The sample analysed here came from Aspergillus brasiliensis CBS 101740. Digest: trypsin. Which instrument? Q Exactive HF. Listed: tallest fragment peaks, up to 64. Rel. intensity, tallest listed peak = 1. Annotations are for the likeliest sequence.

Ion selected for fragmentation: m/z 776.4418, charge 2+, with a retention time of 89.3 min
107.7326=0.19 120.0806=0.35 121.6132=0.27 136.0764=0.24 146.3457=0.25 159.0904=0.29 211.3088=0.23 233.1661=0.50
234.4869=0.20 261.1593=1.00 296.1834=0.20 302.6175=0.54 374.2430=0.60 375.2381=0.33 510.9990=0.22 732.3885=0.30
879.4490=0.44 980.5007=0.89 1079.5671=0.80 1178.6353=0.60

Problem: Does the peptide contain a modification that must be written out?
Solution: No reportable modification.

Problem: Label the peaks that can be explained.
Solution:
261.1593 → b2
980.5007 → y8
1079.5671 → y9
1178.6353 → y10
374.2430 → b3
233.1661 → a2
879.4490 → y7
120.0806 → immonium F
375.2381 → y3
732.3885 → y6

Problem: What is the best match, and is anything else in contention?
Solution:
  FLIVVTFIEDSLR (firm)

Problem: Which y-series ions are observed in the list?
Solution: y3, y6, y7, y8, y9 and y10.